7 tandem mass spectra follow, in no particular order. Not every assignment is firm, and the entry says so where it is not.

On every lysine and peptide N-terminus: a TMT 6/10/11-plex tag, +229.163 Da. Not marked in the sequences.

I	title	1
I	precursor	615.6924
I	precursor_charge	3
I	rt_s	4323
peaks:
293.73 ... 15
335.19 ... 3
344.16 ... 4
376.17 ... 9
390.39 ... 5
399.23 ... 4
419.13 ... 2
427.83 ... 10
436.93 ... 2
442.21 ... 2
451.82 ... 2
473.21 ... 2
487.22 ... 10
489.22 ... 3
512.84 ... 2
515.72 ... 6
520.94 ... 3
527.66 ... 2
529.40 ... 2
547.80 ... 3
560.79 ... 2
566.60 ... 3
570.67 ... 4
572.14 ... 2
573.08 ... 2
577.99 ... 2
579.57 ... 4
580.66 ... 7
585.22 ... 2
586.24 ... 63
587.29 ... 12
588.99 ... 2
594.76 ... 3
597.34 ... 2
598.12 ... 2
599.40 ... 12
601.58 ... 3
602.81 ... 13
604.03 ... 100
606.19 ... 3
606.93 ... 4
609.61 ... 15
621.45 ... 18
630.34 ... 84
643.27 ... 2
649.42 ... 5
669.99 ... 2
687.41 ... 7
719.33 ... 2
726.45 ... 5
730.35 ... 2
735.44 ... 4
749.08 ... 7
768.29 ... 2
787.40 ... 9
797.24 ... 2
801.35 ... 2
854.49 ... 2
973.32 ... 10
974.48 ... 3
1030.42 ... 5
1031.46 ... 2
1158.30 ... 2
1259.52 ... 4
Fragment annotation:
- y1+ +K, 376.17
- y2+ +I, 489.22
- y3+ +P, 586.24
- y3++, 293.73
- y4+ +T, 687.41
- y4++, 344.16
- b2+ +VL, 442.21
- b4+ +SN, 643.27
- b5+ +S, 730.35
- b6+ +G, 787.40
- b7+ +W, 973.32
- b7++, 487.22
- b8+ +G, 1030.42
- b8++, 515.72
- b10+ +QT, 1259.52
- b10++, 630.34
- b12++ +PI, 735.44
- y6-H2O++, 427.83
- b9-H2O++, 570.67
- b10-H2O++, 621.45
- parent-H2O+++, 609.61
- y3+ isotope, 587.29
- b7+ isotope, 974.48
- b8+ isotope, 1031.46
Suggested sequence: VLSNSGWGQTPIK
Assignment confidence: near certain, 99%

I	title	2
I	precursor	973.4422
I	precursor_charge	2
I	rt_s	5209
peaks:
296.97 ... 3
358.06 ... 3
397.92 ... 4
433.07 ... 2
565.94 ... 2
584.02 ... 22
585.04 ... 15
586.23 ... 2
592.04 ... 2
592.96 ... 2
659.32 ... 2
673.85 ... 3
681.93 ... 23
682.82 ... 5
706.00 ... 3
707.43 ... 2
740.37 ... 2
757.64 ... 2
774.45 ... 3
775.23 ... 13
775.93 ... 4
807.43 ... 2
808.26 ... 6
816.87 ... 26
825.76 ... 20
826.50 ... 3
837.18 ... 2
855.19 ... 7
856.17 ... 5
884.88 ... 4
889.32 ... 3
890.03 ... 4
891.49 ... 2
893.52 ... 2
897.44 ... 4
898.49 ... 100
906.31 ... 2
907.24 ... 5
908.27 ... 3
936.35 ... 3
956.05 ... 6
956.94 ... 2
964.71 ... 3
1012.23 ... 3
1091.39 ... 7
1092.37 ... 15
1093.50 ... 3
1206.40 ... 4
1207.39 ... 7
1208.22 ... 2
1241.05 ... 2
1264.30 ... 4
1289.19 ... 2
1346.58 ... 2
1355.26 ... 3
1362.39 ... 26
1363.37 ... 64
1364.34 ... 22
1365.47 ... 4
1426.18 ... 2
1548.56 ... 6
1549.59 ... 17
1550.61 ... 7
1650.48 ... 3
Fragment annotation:
- y2+ +YD, 296.97
- y3+ +T, 397.92
- y4+ +W, 584.02
- y7+ +DGV, 855.19
- b1+ +Q, 358.06
- b3+ +YA, 592.04
- b8+, 1091.39
- b9+ +D, 1206.40
- b11+ +GV, 1362.39
- b12+ +W, 1548.56
- y4-H2O+, 565.94
- y7-H2O+, 837.18
- y8-H2O+, 936.35
- a6+, 907.24
- y7+ isotope, 856.17
Suggested sequence: QYANDNGVDGVWTYD
Assignment confidence: very likely, 90%

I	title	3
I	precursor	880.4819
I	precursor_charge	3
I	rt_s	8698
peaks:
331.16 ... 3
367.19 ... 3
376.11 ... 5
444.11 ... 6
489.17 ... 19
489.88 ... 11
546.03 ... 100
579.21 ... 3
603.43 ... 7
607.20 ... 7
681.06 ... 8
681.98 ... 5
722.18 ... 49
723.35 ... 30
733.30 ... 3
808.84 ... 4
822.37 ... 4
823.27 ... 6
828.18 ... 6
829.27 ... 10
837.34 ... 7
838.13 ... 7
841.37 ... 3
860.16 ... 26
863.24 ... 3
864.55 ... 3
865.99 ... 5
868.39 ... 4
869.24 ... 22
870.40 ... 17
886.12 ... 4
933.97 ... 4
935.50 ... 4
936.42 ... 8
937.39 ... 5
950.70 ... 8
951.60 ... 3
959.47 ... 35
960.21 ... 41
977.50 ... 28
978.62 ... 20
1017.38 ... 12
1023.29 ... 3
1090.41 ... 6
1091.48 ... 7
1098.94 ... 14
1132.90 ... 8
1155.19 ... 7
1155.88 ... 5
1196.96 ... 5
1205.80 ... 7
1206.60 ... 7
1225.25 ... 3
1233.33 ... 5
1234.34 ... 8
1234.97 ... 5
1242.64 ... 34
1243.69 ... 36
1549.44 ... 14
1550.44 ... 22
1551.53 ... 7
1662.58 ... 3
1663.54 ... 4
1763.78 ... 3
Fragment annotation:
- y1+ +K, 376.11
- y2+ +K, 733.30
- y2++, 367.19
- y4+ +PF, 977.50
- y4++, 489.17
- y5++ +L, 546.03
- y6++ +D, 603.43
- y10++, 808.84
- y11++ +G, 837.34
- y14++ +DFP, 1017.38
- y15++ +Y, 1098.94
- y16++ +L, 1155.19
- b1+ +T, 331.16
- b2+ +L, 444.11
- b3+ +Y, 607.20
- b4+ +D, 722.18
- b5+ +F, 869.24
- b7+ +PG, 1023.29
- b9+ +ND(-h2o), 1234.34
- b12+ +AED, 1549.44
- b13+ +L, 1662.58
- b16++ +PFK, 1132.90
- a3+, 579.21
- y13-H2O++ or y13-NH3++, 950.70
- y13++ or y4-H2O+, 959.47
- b4+ isotope, 723.35
- y4+ isotope, 978.62
Suggested sequence: TLYDFPGND(-h2o)AEDLPFKK
Assignment confidence: likely, 65%
Alternative assignments: TLYDFPGNDAE(-h2o)DLPFKK (long shot, 25%)
These differ only in where the modification sits.

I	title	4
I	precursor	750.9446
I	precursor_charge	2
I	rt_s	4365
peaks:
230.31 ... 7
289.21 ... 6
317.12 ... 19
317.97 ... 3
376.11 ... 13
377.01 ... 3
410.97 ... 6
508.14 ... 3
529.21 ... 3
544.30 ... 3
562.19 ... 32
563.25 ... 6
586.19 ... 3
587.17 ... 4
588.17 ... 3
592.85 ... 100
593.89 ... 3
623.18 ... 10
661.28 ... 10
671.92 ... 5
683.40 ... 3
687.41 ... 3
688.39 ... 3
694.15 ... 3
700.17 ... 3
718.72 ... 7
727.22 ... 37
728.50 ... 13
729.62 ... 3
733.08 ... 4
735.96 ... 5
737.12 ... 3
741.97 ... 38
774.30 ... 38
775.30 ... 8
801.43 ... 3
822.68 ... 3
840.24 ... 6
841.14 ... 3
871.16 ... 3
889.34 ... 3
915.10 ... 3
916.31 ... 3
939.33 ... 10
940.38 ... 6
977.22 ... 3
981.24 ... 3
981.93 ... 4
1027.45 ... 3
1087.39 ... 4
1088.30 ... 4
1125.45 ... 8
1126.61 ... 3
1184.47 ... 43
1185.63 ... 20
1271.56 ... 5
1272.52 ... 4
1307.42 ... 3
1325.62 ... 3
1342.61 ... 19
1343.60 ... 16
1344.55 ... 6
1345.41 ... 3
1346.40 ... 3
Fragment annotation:
- y1+ +K, 376.11
- y2+ +W, 562.19
- y3+ +V, 661.28
- y4+ +L, 774.30
- y5+ +D, 889.34
- y7+ +PT, 1087.39
- y8+ +P, 1184.47
- y8++, 592.85
- b1+ +S, 317.12
- b5+, 727.22
- b6+ +L, 840.24
- b7+ +V, 939.33
- b8+ +W, 1125.45
- parent-H2O++, 741.97
- y1+ isotope, 377.01
- y2+ isotope, 563.25
- y4+ isotope, 775.30
- b6+ isotope, 841.14
- b7+ isotope, 940.38
- b8+ isotope, 1126.61
- y8+ isotope, 1185.63
Suggested sequence: SPPTDLVWK
Assignment confidence: near certain, 99%

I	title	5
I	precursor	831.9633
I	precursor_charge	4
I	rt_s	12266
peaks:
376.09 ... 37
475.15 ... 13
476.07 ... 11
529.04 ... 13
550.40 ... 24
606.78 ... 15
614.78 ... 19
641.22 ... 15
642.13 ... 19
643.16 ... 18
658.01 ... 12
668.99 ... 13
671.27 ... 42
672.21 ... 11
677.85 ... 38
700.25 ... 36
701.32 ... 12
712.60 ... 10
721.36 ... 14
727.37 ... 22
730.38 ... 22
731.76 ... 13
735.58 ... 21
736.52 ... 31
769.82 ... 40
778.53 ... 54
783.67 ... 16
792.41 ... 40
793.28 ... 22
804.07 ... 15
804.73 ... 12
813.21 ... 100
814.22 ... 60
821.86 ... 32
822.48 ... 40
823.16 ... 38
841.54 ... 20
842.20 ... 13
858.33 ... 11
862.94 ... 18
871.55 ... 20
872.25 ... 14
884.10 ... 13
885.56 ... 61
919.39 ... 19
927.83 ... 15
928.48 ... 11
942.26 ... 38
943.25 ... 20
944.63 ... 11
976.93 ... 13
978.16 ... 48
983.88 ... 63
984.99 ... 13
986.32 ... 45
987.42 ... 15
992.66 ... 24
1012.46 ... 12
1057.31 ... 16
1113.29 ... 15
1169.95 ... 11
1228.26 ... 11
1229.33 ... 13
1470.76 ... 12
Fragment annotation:
- y1+ +K, 376.09
- y2+ +V, 475.15
- y5+ +AT(-h2o)T, 730.38
- y6+ +Q, 858.33
- y7+ +Q, 986.32
- y8++ +I, 550.40
- y9++ +L, 606.78
- y11++ +AA, 677.85
- y12++ +S, 721.36
- y13++ +N, 778.53
- y14++ +S, 821.86
- y15++ +V, 871.55
- y16++ +L, 927.83
- y17++ +E, 992.66
- b4+, 700.25
- b5+ +L, 813.21
- b9+, 1228.26
- b10++ +I, 671.27
- b12++ +EL, 792.41
- b13++ +V, 842.20
- b14++ +S, 885.56
- b18++, 1057.31
- b20++ +LI, 1169.95
- y4-H2O+, 641.22
- b16-H2O++, 976.93
- b17-H2O++, 1012.46
- y4-NH3+ or y10++, 642.13
- b6+ or b15++, 942.26
- b8+ or b19++, 1113.29
- b4+ isotope, 701.32
- b5+ isotope, 814.22
- y7+ isotope, 987.42
Suggested sequence: DELILEGNDIELVSNSAALIQQAT(-h2o)TVK
Assignment confidence: toss-up, 45%
Alternative assignments: DELILEGNDIELVSNSAALIQQATT(-h2o)VK (toss-up, 45%)
These differ only in where the modification sits.

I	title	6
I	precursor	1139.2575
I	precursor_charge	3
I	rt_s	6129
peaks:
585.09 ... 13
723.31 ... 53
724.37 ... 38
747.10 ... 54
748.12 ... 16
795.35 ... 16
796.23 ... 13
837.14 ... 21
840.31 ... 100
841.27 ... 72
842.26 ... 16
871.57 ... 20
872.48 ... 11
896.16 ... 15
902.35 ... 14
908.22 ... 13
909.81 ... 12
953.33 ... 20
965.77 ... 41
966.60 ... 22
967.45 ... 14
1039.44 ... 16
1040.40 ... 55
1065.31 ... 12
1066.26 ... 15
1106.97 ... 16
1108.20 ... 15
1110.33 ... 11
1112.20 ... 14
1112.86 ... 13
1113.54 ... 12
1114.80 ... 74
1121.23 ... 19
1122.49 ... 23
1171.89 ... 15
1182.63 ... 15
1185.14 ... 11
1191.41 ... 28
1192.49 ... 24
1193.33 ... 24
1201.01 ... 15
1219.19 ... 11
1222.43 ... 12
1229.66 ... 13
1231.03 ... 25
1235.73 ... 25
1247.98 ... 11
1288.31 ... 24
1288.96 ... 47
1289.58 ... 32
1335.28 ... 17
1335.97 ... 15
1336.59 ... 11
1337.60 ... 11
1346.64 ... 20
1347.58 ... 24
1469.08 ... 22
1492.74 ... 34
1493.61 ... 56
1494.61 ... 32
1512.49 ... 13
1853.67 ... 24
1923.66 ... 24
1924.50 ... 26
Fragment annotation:
- y7+, 723.31
- y10+ +NGA, 965.77
- y15+, 1492.74
- y15++, 747.10
- y25++, 1288.31
- b6+, 840.31
- b18++, 1039.44
- b19++ +F, 1112.86
- b24++, 1346.64
- b9-H2O+, 1113.54
- b15-H2O++ or y17++, 871.57
- y12+ or y23++, 1191.41
- y10+ isotope, 966.60
Suggested sequence: SETPPVPPPPPYLASYPGFPENGAPGPPISR at M+1
Assignment confidence: toss-up, 55%
Alternative assignments: SETPPVPPPPPYLASYPGFPEN(deam)GAPGPPISR (long shot, 5%)
The extra dalton could be deamidation or an isotope peak.

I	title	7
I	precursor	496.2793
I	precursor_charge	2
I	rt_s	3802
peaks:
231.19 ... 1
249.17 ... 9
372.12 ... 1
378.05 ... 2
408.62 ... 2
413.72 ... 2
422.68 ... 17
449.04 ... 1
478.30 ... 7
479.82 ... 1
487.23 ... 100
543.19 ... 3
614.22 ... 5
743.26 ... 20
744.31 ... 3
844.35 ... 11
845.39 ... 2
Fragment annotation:
- y2+ +TE, 249.17
- y3+ +E, 378.05
- b3+ +SIL, 543.19
- b4+ +A, 614.22
- b5+ +E, 743.26
- b6+ +T, 844.35
- parent-H2O++, 487.23
- b5+ isotope, 744.31
- b6+ isotope, 845.39
Suggested sequence: SILAETE
Assignment confidence: near certain, 98%

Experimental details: organism=Homo sapiens. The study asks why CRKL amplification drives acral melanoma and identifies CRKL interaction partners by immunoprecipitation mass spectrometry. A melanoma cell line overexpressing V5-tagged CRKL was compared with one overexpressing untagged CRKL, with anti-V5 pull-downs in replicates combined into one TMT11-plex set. Experimental condition: strain: WM3918; material: melanoma cells; genotype: CRKL overexpression; extract: anti-V5 immunoprecipitation; multiplexed groups: V5-tagged CRKL bait (6 replicates) and untagged CRKL control (5 replicates). enzyme=trypsin. MS/MS on Orbitrap Fusion Lumos, fragmentation by CID. The fragment scans are low resolution (about ±0.5 m/z).